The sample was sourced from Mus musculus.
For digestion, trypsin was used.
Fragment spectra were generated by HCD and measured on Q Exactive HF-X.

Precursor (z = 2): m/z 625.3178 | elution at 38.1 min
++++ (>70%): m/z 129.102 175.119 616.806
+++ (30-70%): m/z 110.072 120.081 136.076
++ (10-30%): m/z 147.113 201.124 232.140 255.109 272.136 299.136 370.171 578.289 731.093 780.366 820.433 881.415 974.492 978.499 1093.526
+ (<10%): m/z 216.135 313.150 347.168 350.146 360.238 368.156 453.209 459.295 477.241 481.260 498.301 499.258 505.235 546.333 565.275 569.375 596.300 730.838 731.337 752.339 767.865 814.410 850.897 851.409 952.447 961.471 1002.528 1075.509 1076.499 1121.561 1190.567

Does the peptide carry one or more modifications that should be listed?
Nope.

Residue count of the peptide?
Its length is 10 residues.

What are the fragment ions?
y1 +R 175.119; y6 752.339; y8 +LI 978.499; y9 +D 1093.526; b2 +RD 272.136; b4 +LI 498.301; b7 +DNS 814.410; b8 +F 961.471; b9 +N 1075.509; y6-NH3²⁺ 368.156; y9-NH3 1076.499; b2-NH3 255.109; b5-NH3 596.300; precursor-NH3²⁺ 616.806; imm. F 120.081

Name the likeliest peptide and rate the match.
RDLIDNSFNR (very strong, 99%)